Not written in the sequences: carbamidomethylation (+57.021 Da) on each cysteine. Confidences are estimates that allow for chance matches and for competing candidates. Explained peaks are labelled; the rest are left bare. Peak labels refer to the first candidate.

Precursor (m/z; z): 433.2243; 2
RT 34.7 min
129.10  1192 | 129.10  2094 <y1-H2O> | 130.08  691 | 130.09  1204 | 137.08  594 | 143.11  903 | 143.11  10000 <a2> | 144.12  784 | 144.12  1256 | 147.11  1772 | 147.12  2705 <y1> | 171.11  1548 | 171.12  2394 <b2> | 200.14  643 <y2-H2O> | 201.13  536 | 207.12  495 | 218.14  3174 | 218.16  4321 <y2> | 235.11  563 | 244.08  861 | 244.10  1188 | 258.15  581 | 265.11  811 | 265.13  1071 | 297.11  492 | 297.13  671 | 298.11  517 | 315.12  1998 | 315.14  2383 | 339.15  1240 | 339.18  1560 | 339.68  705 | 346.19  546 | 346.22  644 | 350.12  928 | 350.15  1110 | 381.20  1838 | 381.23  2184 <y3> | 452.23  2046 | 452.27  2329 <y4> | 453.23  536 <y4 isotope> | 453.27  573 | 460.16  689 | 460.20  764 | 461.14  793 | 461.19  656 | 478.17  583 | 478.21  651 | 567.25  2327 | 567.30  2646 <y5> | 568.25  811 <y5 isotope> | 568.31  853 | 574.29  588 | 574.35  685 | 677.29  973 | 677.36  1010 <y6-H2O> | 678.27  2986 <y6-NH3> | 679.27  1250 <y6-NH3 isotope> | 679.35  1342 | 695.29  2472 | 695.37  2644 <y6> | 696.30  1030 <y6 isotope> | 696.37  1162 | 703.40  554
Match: GLQDAYAK
Chance of being right: 99%
Calculated mass: 864.4341 Da
Error: -0.1 ppm
Bond coverage: 6 of 7
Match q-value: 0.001
Neutral mass: 864.434 Da

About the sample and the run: Digestion enzyme: trypsin. Measurements were performed with Orbitrap Fusion Lumos as the instrument. Fragment m/z values are accurate only to about 0.5.